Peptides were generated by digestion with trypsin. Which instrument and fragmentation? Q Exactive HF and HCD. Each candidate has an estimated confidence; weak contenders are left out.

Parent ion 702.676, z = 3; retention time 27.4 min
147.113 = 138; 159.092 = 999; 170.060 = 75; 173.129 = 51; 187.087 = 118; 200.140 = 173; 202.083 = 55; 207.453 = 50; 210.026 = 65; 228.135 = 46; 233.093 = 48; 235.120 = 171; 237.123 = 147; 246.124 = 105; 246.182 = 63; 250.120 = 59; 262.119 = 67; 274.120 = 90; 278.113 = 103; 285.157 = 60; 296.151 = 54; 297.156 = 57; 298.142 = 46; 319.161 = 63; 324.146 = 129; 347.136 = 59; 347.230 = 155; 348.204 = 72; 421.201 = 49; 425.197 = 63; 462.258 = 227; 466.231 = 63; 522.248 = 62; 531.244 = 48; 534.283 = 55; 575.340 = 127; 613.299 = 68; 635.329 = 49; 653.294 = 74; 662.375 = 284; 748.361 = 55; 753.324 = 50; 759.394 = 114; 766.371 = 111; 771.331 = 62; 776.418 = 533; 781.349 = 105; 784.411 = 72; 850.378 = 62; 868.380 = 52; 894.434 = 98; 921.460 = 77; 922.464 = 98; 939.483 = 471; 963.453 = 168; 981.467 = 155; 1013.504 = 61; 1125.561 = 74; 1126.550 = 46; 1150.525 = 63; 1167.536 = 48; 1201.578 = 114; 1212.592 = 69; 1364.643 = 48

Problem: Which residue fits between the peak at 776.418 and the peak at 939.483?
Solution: The distance between the peaks is 163.065, which fits the residue mass of tyrosine (Y), 163.063.

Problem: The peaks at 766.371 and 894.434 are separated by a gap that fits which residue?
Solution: Observed difference: 128.063. Matching residue: glutamine (Q). Residue mass: 128.059.

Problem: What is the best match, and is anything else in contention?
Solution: IPHWTMQSWYNSIDTVK (confident)

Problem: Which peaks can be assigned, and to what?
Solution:
- 147.113: y1
- 159.092: immonium W
- 202.083: int. NS
- 235.120: int. PH
- 246.124: int. SW-CO
- 246.182: y2
- 250.120: int. YN-CO
- 274.120: int. SW
- 278.113: int. YN
- 296.151: int. HW-CO
- 324.146: int. HW
- 347.136: int. MQS
- 347.230: y3
- 348.204: b3
- 421.201: int. PHW
- 425.197: int. HWT
- 462.258: y4
- 522.248: int. PHWT
- 534.283: b4
- 575.340: y5
- 635.329: b5
- 662.375: y6
- 748.361: b6-H2O
- 759.394: y7-NH3
- 766.371: b6
- 776.418: y7
- 781.349: int. PHWTMQ
- 894.434: b7
- 921.460: y8-H2O
- 922.464: y8-NH3
- 939.483: y8
- 963.453: b8-H2O
- 981.467: b8
- 1125.561: y9
- 1150.525: b9-NH3
- 1167.536: b9
- 1212.592: y10

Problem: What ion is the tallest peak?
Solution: The signal at m/z 159.092 corresponds to immonium W, namely the immonium ion of tryptophan.

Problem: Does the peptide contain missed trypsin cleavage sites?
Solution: No missed cleavages.